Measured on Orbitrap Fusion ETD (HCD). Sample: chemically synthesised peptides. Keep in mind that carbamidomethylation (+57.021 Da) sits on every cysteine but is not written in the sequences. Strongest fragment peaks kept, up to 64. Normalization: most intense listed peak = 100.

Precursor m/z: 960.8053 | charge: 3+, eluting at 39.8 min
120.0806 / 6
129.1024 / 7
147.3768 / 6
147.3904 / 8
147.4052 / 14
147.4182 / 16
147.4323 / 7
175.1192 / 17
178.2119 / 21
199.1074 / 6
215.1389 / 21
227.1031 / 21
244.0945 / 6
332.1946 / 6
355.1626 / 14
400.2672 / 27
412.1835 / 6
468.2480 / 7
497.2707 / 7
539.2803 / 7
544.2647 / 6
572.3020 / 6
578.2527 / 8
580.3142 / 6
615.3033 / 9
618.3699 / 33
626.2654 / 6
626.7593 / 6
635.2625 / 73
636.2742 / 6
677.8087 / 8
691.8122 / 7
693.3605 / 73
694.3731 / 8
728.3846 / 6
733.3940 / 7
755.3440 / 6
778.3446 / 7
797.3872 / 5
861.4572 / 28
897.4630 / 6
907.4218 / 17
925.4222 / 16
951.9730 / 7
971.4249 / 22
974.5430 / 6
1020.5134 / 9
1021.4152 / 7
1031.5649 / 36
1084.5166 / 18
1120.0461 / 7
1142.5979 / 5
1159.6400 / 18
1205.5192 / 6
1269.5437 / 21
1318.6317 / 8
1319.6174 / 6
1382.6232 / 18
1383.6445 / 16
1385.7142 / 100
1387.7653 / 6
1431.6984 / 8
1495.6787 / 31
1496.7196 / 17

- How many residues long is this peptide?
  25 residues.

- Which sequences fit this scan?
  FTAM[+15.9949]SSHFTQDLLPEQGIQDAFPKR
Confidence: firm, 99%

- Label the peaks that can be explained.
  120.0806 (immonium F), 175.1192 (y1), 199.1074 (internal-PE-28), 227.1031 (internal-PE), 244.0945 (internal-QD), 355.1626 (internal-PEQ), 400.2672 (y3), 412.1835 (internal-PEQG), 468.2480 (internal-LPEQ), 580.3142 (y10^2), 618.3699 (y5), 626.2654 (b11-18^2), 626.7593 (b11-17^2), 635.2625 (b11^2), 691.8122 (b12^2), 693.3605 (y12^2), 733.3940 (y6), 861.4572 (y7), 974.5430 (y8), 1031.5649 (y9), 1142.5979 (y10-17), 1159.6400 (y10), 1205.5192 (b11-64), 1269.5437 (b11), 1382.6232 (b12), 1383.6445 (b12+i), 1385.7142 (y12), 1431.6984 (b13-64), 1495.6787 (b13)

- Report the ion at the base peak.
  That's y12 at m/z 1385.7142, in other words the last 12 residues (PEQGIQDAFPKR), charge 1+.